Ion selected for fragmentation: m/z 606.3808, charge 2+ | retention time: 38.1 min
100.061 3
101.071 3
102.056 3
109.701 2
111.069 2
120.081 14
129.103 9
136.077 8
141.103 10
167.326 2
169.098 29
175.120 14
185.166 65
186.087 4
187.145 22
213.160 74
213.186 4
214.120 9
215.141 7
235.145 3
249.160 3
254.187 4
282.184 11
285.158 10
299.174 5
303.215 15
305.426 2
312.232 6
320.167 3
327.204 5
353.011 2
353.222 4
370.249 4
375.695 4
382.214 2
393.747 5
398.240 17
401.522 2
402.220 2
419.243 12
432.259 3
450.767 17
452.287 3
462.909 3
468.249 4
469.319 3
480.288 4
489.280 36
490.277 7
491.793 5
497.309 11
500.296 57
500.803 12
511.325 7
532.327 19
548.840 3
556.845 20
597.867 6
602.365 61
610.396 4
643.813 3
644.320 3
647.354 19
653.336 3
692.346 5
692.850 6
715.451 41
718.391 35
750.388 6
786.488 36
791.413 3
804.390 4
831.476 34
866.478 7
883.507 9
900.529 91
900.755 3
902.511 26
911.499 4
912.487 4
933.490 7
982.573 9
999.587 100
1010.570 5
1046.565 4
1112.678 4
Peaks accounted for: 175.120 = y1 | 303.215 = y2 | 432.259 = y3 | 489.280 = y4 | 602.365 = y5 | 715.451 = y6 | 786.488 = y7 | 393.747 = y7 2+ | 900.529 = y8 | 450.767 = y8 2+ | 999.587 = y9 | 500.296 = y9 2+ | 1112.678 = y10 | 556.845 = y10 2+ | 213.160 = b2 | 312.232 = b3 | 497.309 = b5 | 610.396 = b6 | 883.507 = y8-NH3 | 982.573 = y9-NH3 | 491.793 = y9-NH3 2+ | 480.288 = b5-NH3 | 185.166 = a2 | 469.319 = a5 | 597.867 = p-NH3 2+ | 186.087 = internal-NA | 214.120 = internal-VN | 285.158 = internal-VNA | 299.174 = internal-NAI | 327.204 = internal-LVN | 398.240 = internal-LVNA | 102.056 = immonium E
Best match: VLVNAIIGEKR (confidence 99%)
Mods: none; Molecular formula: C54H98N16O15; Calculated mass: 1210.7398 Da; Precursor error: +6.0 ppm; Explained intensity: 64%; Bond coverage: 10 of 10; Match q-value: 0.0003; Neutral mass: 1210.747 Da; Cleavage: one end was not made by the enzyme

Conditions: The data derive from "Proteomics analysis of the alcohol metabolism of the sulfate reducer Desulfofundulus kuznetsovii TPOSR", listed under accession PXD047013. The sample originates from Desulfofundulus sp. TPOSR. Experimental condition: strain: TPOSR (DSM 110707); genome: GCF_011393055.1; material: cells; treatment: lactate (20 mM) as electron donor; time: mid-exponential phase. Protein digestion was performed with trypsin. Instrument = Orbitrap Exploris 480; fragmentation = HCD.